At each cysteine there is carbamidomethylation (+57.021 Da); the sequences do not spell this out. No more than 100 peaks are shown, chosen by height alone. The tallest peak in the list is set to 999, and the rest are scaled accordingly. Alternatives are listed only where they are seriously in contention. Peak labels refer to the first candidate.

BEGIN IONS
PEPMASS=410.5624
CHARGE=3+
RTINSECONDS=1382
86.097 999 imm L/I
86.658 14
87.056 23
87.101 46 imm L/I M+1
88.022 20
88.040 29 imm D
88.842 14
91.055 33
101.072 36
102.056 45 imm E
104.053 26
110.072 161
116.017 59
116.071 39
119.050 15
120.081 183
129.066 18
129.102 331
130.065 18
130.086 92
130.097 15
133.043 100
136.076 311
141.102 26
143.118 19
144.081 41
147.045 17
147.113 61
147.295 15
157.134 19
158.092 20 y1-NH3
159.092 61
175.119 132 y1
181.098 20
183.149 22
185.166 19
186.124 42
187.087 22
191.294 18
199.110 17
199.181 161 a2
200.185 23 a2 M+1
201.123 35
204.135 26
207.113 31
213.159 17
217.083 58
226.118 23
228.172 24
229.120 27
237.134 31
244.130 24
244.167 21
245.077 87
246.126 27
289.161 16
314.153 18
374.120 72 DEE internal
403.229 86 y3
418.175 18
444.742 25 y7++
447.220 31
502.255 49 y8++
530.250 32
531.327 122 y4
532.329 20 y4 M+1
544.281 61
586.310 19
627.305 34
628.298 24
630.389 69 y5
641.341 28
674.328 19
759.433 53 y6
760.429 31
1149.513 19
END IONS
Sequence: LIDEEVKVER
Probability: 99%
Modified residues: none
Chemical formula: C53H92N14O19
Monoisotopic mass: 1228.6663 Da
Error: -0.8 ppm
Matched intensity: 42%
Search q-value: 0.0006
Protein: Vacuolar protein sorting-associated protein 29 (RRG08_030196, A0AAE0ZR85)
Position in protein: 167-176
Species: Elysia crispata
Measured neutral mass: 1228.665 Da
Order not fixed by the main ion series: V8-E9

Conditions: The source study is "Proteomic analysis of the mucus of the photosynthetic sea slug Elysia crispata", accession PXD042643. Species sampled: Elysia crispata. Sample conditions: material: mucus; time: adult. The proteins were cleaved with trypsin. Instrument: Q Exactive, HCD.